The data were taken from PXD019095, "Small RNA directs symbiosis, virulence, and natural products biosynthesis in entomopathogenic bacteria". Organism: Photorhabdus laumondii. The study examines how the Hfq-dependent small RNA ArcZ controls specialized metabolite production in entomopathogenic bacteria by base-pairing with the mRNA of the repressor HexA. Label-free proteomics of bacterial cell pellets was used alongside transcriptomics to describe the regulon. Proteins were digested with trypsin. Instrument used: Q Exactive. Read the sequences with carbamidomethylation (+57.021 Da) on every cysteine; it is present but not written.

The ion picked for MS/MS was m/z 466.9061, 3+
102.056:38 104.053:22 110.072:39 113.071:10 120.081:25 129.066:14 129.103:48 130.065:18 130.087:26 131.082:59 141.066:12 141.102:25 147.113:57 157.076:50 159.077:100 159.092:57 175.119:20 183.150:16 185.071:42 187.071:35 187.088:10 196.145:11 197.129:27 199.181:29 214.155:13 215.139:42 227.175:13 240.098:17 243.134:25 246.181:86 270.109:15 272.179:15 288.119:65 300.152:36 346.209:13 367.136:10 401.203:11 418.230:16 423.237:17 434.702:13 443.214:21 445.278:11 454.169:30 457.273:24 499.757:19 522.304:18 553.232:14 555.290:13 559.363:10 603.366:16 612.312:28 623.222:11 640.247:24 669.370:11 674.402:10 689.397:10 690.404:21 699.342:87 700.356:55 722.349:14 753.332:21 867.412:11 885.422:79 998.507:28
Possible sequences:
1. TGEILWSGHGDVK [99%]
Modifications: none; Elemental formula: C62H95N17O20; Precursor mass error: +1.8 ppm; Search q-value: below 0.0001; Protein's organism: Photorhabdus laumondii; Observed mass: 1397.696 Da; Order not shown by the fragments: T1-G2, G10-D11
Peak labels:
102.056 38 immonium E
104.053 22 ?
110.072 39 immonium H
113.071 10 ?
120.081 25 ?
129.066 14 ?
129.103 48 y1-H2O
130.065 18 ?
130.087 26 y1-NH3
131.082 59 a2
141.066 12 b2-H2O
141.102 25 ?
147.113 57 y1
157.076 50 ?
159.077 100 b2
159.092 57 immonium W
175.119 20 ?
183.150 16 ?
185.071 42 ?
187.071 35 GE internal
187.088 10 ?
196.145 11 ?
197.129 27 ?
199.181 29 IL-CO internal
214.155 13 ?
215.139 42 EI-CO internal
227.175 13 IL internal
240.098 17 ?
243.134 25 EI internal
246.181 86 y2
270.109 15 b3-H2O
272.179 15 ?
288.119 65 b3
300.152 36 GEI internal
346.209 13 ?
367.136 10 GHGD internal
401.203 11 b4
418.230 16 y4
423.237 17 ?
434.702 13 y8-NH3++
443.214 21 y8++
445.278 11 ?
454.169 30 ?
457.273 24 ?
499.757 19 y9++
522.304 18 ?
553.232 14 ?
555.290 13 y5
559.363 10 ?
603.366 16 ?
612.312 28 y6
623.222 11 ?
640.247 24 ?
669.370 11 ?
674.402 10 ?
689.397 10 ?
690.404 21 ?
699.342 87 y7
700.356 55 y7 13C
722.349 14 ?
753.332 21 ?
867.412 11 y8-H2O
885.422 79 y8
998.507 28 y9